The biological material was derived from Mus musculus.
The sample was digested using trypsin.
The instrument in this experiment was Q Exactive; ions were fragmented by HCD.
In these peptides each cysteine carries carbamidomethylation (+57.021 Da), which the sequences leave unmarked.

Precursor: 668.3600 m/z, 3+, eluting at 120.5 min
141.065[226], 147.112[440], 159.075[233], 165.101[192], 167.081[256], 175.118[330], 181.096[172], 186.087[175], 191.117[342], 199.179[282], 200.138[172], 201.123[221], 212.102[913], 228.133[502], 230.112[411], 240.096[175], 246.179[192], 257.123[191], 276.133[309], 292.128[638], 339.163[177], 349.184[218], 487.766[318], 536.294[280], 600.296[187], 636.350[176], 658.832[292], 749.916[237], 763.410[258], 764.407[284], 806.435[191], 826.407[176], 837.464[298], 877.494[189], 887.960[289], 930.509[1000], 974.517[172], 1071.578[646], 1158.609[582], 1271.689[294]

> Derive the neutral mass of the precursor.
It comes to 2002.058 Da, via (m/z − 1.00728) × 3.

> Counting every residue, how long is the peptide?
It has 19 residues.

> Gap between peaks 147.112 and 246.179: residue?
With a residue mass of 99.068, valine (V) matches the gap of 99.067.

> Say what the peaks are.
147.112: y1 +K
246.179: y2 +V
837.464: y7
974.517: y8 +H
487.766: y8^2
1071.578: y9 +P
536.294: y9^2
1158.609: y10 +S
1271.689: y11 +I
636.350: y11^2
749.916: y14^2 +GAV
159.075: b2 +AS
230.112: b3 +A
141.065: b2-H2O
212.102: b3-H2O
186.087: internal QG
201.123: internal IS
228.133: internal GAV
257.123: internal QGA
276.133: internal FQ

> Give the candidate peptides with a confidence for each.
ASAFQGAVISPHYDSLLVK
Posterior probability: 99%